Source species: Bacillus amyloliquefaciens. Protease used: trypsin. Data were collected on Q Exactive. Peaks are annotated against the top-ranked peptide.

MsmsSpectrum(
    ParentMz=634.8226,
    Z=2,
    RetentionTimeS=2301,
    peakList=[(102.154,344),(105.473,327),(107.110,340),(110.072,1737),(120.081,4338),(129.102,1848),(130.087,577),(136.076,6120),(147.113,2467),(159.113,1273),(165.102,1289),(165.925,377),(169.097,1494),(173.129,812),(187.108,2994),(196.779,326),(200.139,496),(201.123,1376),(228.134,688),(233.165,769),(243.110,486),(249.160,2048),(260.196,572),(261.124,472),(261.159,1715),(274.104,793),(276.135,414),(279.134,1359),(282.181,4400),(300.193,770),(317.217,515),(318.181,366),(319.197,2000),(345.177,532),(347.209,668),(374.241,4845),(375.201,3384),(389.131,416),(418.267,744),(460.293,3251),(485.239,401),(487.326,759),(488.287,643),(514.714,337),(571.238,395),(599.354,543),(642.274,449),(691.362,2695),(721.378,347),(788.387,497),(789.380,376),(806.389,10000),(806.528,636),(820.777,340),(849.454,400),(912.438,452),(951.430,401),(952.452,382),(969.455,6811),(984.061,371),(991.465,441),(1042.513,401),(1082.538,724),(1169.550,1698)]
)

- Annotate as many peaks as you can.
  147.113 = y1; 319.197 = y3; 418.267 = y4; 691.362 = y7; 806.389 = y8; 969.455 = y9; 1082.538 = y10; 187.108 = b2; 300.193 = b3; 129.102 = y1-H2O; 130.087 = y1-NH3; 200.139 = y2-H2O; 201.123 = y2-NH3; 788.387 = y8-H2O; 169.097 = b2-H2O; 282.181 = b3-H2O; 159.113 = a2; 274.104 = DGT internal; 389.131 = DGTD internal; 136.076 = imm(Y)

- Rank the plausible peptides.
  1. VSLYDGTDVTAK [99%]

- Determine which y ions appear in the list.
  y1, y3, y4, y7, y8, y9 and y10.

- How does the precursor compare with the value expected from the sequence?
  Calculated m/z 634.8221 implies an error of +0.8 ppm.